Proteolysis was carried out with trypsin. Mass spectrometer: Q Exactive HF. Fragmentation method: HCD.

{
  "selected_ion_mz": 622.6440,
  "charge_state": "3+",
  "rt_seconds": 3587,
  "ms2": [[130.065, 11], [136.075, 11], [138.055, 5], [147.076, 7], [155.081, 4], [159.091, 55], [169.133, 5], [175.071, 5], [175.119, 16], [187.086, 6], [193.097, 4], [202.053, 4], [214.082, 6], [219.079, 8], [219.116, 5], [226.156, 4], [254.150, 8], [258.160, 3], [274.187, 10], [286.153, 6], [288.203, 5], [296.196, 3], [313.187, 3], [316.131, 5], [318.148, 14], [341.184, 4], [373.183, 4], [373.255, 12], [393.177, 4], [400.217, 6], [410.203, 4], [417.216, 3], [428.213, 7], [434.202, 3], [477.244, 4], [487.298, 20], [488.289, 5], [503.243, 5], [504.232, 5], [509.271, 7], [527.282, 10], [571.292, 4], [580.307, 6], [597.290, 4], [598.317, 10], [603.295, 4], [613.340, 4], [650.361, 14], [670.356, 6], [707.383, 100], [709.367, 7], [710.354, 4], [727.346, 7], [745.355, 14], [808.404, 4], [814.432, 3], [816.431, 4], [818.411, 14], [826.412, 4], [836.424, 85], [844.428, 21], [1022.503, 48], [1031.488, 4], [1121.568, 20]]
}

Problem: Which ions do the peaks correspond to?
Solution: 707.383 y6, 836.424 y7, 159.091 immonium W, 1022.503 y8, 844.428 b9, 1121.568 y9, 487.298 y4, 175.119 y1, 818.411 y7-H2O, 745.355 b8, 318.148 int. VAM[+15.9949], 650.361 y5, 373.255 y3, 136.075 immonium Y, 527.282 b6, 274.187 y2, 598.317 b7, 254.150 int. GPV, 219.079 int. AM[+15.9949], 147.076 a2, 727.346 b8-H2O, 428.213 b5, 509.271 b6-H2O, 400.217 a5, 286.153 int. VW, 214.082 b3-H2O, 580.307 b7-H2O, 175.071 b2, 503.243 y8-NH3++, 316.131 int. WE, 826.412 b9-H2O, 613.340 int. PVVAM[+15.9949]V, 155.081 int. GP, 410.203 b5-H2O, 816.431 a9, 341.184 int. SGPV, 434.202 int. GYNV, 258.160 int. VW-CO, 313.187 int. NVV, 417.216 int. VVAM[+15.9949], 296.196 int. PVV

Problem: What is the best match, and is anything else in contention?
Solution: SSGPVVAM[+15.9949]VWEGYNVVR
P(correct): 99%

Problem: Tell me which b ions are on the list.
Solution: b2, b5, b6, b7, b8 and b9.

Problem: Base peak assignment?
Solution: m/z 707.383 corresponds to y6, i.e. the last 6 residues (GYNVVR), charge 1+.